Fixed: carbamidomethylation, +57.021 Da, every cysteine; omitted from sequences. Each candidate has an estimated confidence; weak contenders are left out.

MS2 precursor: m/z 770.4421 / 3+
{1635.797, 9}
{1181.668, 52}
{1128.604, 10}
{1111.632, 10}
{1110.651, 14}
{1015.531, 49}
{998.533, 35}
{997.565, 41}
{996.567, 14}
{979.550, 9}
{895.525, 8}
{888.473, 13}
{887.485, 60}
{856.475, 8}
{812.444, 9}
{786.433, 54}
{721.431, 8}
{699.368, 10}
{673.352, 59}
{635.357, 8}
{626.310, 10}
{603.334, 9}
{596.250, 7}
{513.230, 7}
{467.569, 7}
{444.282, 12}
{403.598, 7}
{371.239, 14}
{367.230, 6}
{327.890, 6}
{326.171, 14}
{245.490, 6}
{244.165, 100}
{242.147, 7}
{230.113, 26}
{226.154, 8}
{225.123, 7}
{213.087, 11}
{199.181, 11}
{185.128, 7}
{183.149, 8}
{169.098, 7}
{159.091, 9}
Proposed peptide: GKPLPDIYLIALQTINDSLPK [firm, 99%]
PTMs: none | Precursor mass error: +0.1 ppm | Matched intensity: 74% | Cleavages seen: 10 of 20 | Protein: GS1 protein (SMACR_03751, A0A8S8ZME0) | Position in protein: 180-200 | Neutral mass: 2308.304 Da | Order not fixed by the main ion series: G1-I7, Y8-L9, N16-D17, S18-L19, P20-K21
Assignments: 169.10 (b2-NH3+), 185.13 (int. IA), 213.09 (int. PD), 226.15 (y2-H2O+), 230.11 (int. QT), 244.17 (y2+), 326.17 (int. LPD), 444.28 (y4+), 673.35 (y6+), 699.37 (int. PLPDIY), 721.43 (b7+), 786.43 (y7+), 887.49 (y8+), 979.55 (b9-H2O+), 997.57 (b9+), 998.53 (y9-NH3+), 1015.53 (y9+), 1110.65 (b10+), 1128.60 (y10+), 1181.67 (y11-H2O+)

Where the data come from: The sample derives from Sordaria macrospora. Experimental condition: strain: R19027 (wild type); genotype: wild type; genome: PRJNA391581; material: mycelium; time: 7 days; medium: BMM liquid medium; method: trypsin digestion, pH 8. Proteins were proteolysed with trypsin.